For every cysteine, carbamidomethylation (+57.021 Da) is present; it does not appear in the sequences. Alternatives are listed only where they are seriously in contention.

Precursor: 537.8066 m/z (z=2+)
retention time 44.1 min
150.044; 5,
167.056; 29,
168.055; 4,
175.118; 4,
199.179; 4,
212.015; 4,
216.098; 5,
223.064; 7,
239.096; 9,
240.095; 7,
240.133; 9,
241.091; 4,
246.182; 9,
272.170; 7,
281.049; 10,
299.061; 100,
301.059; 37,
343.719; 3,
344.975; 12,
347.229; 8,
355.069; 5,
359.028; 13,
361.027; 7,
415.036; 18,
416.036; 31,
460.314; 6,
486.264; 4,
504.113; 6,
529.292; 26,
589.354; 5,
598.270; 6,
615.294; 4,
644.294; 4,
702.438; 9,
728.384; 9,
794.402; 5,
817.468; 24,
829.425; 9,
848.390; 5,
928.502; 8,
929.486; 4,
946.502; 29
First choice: KEDIEITVK - 0.99
Modified residues: none | Calculated mass: 1073.5968 Da | Bonds covered: 8 of 8 | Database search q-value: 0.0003 | Species: Aquifex aeolicus | Precursor neutral mass: 1073.599 Da | Residues the ladder does not order: none
Marked peaks: 946.50 -> y8; 529.29 -> prec-NH3^2; 817.47 -> y7; 702.44 -> y6; 240.13 -> b2-H2O; 246.18 -> y2; 829.43 -> b7; 728.38 -> b6; 347.23 -> y3; 928.50 -> b8; 598.27 -> b5-NH3; 460.31 -> y4; 589.35 -> y5; 929.49 -> y8-NH3; 615.29 -> b5; 486.26 -> b4

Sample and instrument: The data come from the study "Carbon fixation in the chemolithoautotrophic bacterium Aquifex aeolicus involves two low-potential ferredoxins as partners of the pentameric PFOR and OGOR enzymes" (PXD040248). The sample was prepared from Aquifex aeolicus. The sample: strain: VF5; material: cells; medium: SME mineral medium with H2/CO2 and thiosulfate; time: late exponential phase; extract: soluble fraction. Digest: trypsin. These are HCD spectra acquired on Q Exactive.